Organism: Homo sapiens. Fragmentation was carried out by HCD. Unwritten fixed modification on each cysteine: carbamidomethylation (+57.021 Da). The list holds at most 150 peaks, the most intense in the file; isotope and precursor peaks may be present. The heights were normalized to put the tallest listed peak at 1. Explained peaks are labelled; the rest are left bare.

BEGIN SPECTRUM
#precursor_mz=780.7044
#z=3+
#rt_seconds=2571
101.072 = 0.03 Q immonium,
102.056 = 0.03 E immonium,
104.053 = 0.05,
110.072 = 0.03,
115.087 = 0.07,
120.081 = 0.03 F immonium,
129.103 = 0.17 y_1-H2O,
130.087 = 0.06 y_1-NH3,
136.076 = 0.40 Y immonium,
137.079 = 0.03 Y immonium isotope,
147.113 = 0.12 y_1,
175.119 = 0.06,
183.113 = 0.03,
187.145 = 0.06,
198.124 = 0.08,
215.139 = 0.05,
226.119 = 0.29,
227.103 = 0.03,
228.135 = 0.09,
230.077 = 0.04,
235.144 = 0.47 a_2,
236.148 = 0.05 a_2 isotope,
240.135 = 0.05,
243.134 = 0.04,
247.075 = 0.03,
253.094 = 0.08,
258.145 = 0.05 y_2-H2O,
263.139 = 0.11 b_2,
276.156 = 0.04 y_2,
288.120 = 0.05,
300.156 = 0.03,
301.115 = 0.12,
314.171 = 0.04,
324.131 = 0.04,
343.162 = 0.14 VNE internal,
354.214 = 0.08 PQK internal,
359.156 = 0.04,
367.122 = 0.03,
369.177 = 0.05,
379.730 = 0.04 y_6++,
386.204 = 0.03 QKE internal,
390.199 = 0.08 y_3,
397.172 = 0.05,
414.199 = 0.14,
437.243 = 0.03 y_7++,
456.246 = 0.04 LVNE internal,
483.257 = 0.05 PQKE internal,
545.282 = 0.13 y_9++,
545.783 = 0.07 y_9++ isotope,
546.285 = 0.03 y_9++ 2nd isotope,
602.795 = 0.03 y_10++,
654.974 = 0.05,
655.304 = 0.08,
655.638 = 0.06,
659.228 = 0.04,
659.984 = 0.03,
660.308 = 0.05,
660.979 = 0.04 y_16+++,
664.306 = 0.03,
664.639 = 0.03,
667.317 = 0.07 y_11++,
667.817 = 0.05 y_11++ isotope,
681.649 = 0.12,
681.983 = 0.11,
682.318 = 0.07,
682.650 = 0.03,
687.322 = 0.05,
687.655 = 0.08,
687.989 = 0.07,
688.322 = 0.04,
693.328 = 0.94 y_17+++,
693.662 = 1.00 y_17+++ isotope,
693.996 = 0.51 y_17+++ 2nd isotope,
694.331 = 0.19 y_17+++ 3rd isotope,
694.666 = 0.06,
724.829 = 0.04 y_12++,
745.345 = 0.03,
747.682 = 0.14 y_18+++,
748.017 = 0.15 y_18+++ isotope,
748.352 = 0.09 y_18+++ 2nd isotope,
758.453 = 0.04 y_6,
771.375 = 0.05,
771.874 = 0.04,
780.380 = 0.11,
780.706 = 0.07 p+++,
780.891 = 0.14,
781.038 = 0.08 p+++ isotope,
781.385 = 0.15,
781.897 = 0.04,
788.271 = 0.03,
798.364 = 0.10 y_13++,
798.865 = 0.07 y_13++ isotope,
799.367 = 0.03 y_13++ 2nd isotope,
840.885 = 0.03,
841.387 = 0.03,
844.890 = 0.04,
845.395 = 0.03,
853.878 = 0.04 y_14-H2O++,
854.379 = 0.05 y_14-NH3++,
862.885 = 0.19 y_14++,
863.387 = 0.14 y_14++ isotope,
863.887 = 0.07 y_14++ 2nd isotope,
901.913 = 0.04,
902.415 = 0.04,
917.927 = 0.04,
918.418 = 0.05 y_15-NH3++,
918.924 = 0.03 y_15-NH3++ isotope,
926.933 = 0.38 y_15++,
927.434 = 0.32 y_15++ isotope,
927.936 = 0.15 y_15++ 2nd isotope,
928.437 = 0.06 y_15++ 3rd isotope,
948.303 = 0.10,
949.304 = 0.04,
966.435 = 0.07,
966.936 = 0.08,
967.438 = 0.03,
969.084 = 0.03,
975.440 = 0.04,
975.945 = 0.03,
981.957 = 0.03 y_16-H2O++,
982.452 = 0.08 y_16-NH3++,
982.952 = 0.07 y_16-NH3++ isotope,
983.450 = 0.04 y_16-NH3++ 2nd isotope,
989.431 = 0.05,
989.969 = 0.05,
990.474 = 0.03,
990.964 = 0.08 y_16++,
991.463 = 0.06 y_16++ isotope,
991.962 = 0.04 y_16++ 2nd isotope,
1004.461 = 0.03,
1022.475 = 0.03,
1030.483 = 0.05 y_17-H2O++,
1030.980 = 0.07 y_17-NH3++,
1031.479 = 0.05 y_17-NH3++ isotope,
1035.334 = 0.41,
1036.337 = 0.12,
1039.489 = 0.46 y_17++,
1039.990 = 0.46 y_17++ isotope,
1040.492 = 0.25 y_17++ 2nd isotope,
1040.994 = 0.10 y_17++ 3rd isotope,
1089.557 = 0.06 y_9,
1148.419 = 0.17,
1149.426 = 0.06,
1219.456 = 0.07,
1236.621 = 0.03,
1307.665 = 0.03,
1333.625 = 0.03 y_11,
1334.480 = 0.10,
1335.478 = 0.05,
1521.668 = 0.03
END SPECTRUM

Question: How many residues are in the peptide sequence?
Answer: 19 residues long.

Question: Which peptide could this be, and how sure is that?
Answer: VYPQKEFDEDSEDRLVNEK
Certainty: confident, 99%